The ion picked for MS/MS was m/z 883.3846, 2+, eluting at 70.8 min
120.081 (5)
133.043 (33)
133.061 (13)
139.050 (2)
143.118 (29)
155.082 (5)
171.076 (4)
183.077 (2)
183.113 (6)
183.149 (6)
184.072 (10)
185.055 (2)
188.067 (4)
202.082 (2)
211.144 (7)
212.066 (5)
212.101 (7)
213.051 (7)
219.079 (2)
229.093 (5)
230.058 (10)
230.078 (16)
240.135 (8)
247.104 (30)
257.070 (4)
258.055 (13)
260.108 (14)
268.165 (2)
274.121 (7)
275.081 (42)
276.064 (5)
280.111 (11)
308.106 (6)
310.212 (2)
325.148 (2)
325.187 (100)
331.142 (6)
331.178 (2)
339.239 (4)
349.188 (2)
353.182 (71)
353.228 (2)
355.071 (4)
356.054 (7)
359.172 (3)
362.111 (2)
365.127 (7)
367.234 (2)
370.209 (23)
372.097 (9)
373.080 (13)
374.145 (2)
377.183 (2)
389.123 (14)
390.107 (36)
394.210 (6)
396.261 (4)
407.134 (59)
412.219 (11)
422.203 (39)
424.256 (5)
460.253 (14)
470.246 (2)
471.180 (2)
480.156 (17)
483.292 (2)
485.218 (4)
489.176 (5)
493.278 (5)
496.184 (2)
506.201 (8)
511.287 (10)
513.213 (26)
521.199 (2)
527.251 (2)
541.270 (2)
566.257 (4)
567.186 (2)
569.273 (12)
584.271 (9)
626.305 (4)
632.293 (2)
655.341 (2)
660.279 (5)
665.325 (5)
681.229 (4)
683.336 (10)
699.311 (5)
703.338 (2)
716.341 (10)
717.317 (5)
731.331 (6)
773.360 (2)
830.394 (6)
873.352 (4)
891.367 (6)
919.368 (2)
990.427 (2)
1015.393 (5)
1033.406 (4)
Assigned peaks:
mz,ion
133.061,y1+
247.104,y2+
407.134,y3+
506.201,y4+
716.341,y6+
773.360,y7+
370.209,b4+
229.093,y2-H2O+
230.078,y2-NH3+
389.123,y3-H2O+
390.107,y3-NH3+
489.176,y4-NH3+
699.311,y6-NH3+
183.077,b2-NH3+
353.182,b4-NH3+
513.213,b5-NH3+
660.279,b6-NH3+
919.368,b9-NH3+
1033.406,b11-NH3+
184.072,internal-SGG-H2O
202.082,internal-SGG
212.101,internal-GGP
268.165,internal-GPL
310.212,internal-PLV
325.187,internal-GGPL
331.142,internal-GIC(+57.02)
365.127,internal-C(+57.02)FG
367.234,internal-GPLV
470.246,internal-PLVC(+57.02)
480.156,internal-C(+57.02)FGD
120.081,Imm-F
133.043,Imm-C(cam)
Peptide candidates:
- QAGIC(+57.02)FGDSGGPLVC(+57.02)NN (prob. 99%)
PTMs: carbamidomethylation on C5 and carbamidomethylation on C15
Formula: C72H112N22O26S2
Mass error: -0.7 ppm
Share of listed intensity explained: 54%
Bonds covered: 7 of 16
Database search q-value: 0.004
Protein match: Neutrophil elastase (Elane, Q3UP87)
Location: 194-210
Species: Mus musculus

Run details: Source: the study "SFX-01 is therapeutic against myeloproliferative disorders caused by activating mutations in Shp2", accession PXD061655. Organism(s): Mus musculus. Conditions of this sample: material: CD11b+ myeloid bone marrow cells; genotype: Ptpn11 D61G heterozygous; time: 2 h; medium: serum-free medium; extract: TiO2-enriched phosphopeptides. Peptides were generated by digestion with trypsin. Spectrometer: Q Exactive.